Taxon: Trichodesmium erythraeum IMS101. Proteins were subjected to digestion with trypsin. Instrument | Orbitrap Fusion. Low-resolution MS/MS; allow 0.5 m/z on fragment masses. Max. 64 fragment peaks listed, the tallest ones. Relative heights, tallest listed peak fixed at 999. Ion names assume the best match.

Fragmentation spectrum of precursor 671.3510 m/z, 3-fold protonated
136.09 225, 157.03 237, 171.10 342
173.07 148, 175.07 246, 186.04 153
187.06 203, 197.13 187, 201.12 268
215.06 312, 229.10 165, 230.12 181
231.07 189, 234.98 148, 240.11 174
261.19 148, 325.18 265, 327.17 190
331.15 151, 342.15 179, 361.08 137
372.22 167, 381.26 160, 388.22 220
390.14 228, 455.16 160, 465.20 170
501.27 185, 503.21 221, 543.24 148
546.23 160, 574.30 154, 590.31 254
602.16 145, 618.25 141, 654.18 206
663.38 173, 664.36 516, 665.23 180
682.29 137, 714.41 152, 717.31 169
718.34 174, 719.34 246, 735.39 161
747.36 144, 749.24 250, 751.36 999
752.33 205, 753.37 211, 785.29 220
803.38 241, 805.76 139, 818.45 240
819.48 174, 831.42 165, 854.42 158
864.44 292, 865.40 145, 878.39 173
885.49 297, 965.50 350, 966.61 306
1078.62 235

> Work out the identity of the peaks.
175.07,y1 +R
331.15,y3 +GV
388.22,y4 +G
501.27,y5 +L
664.36,y6 +Y
751.36,y7 +S
864.44,y8 +L
965.50,y9 +T
1078.62,y10 +L
885.49,y17++
390.14,b3 +ELM(ox)
157.03,y1-H2O
747.36,b14-H2O++
215.06,a2
136.09,imm. Y
665.23,y6 13C
752.33,y7 13C
865.40,y8 13C

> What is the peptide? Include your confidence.
1) ELM(ox)TEGGSILTLSYLGGVR (prob. 99%)

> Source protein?
Enoyl-[acyl-carrier-protein] reductase [NADH] (fabI, Q93DR0), residues 135 to 153.

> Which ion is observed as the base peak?
m/z 751.36 corresponds to y7, i.e. the last 7 residues (SYLGGVR), charge 1+.

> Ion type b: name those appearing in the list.
b3.